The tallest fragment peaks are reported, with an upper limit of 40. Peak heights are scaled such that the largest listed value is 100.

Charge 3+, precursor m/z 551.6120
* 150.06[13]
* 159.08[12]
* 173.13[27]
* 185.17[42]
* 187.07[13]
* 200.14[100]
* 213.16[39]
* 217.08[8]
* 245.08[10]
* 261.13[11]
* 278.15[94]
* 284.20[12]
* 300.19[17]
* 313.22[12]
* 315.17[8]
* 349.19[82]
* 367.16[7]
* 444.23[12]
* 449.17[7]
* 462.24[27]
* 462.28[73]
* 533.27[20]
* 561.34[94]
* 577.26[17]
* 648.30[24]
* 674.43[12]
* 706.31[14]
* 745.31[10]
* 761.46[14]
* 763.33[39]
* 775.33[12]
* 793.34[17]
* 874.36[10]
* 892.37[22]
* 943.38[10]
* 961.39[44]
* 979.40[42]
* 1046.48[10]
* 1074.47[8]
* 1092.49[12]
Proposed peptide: GEKFADDESIVIAKM
Assignment confidence: 99%
Calculated monoisotopic mass: 1651.8127 Da
Precursor mass error: +0.9 ppm
Matched intensity: 89%
Cleavages seen: 13 of 14
Source protein: Protein disulfide-isomerase 2 (pdi-2, Q17770)
Position in protein: 407-421
Taxon: Caenorhabditis elegans
Neutral mass: 1651.814 Da
Peptide ends: one end was not made by the enzyme
Residues whose order the peaks leave open: G1-E2
Peak identities:
150.06	y1
278.15	y2
349.19	y3
462.28	y4
561.34	y5
674.43	y6
761.46	y7
187.07	b2
315.17	b3
462.24	b4
533.27	b5
648.30	b6
763.33	b7
892.37	b8
979.40	b9
1092.49	b10
261.13	y2-NH3
444.23	b4-H2O
745.31	b7-H2O
874.36	b8-H2O
961.39	b9-H2O
1074.47	b10-H2O
159.08	a2
185.17	int. IV-CO
200.14	int. AK
213.16	int. IV
217.08	int. ES
245.08	int. DE
284.20	int. VIA
300.19	int. SIV
313.22	int. IAK
449.17	int. FADD

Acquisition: Sample: Caenorhabditis elegans. Recorded for this sample: strain: syp-4::ha(ie29); gfp::cosa-1(meIs8); genotype: HA-tagged SYP-4, GFP-tagged COSA-1; material: meiotic nuclei from germline; time: young adult (48 hours after L1); medium: peptone-enriched nematode growth medium with E. coli OP50; treatment: bait: anti-HA antibody (SYP-4::HA); extract: anti-HA immunoprecipitation, in-gel digestion. The protease here was chymotrypsin.